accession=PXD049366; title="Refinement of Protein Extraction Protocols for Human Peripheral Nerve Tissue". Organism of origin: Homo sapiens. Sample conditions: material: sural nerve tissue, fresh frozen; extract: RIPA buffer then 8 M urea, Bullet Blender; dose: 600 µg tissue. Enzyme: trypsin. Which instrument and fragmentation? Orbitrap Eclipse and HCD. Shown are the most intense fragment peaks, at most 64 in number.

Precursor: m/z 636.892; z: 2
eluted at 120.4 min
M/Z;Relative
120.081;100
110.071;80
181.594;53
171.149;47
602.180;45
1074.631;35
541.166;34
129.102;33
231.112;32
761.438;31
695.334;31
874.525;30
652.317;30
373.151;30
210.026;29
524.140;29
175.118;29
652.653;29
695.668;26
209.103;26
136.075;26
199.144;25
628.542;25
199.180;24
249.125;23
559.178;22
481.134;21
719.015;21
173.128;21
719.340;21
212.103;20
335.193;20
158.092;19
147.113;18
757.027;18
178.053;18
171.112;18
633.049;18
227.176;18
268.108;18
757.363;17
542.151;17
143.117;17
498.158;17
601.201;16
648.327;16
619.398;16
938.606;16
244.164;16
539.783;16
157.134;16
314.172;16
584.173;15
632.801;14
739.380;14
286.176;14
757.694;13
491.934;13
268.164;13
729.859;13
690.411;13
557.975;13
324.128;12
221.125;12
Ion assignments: 147.113 is y(1) +K; 335.193 is y(3) +ST; 690.411 is y(6) +ELL; 761.438 is y(7) +A; 874.525 is y(8) +I; 1074.631 is y(10) +SI; 199.144 is b(2) +VV; 286.176 is b(3) +S; 938.606 is b(9); 129.102 is y(1)-H2O; 268.164 is b(3)-H2O; 171.149 is a(2)
Proposed peptide: VVSIIAELLSTK, probability 99%
PTMs: none
Organism: Homo sapiens
Neutral mass: 1271.769 Da
Order not shown by the fragments: E7-L9, S10-T11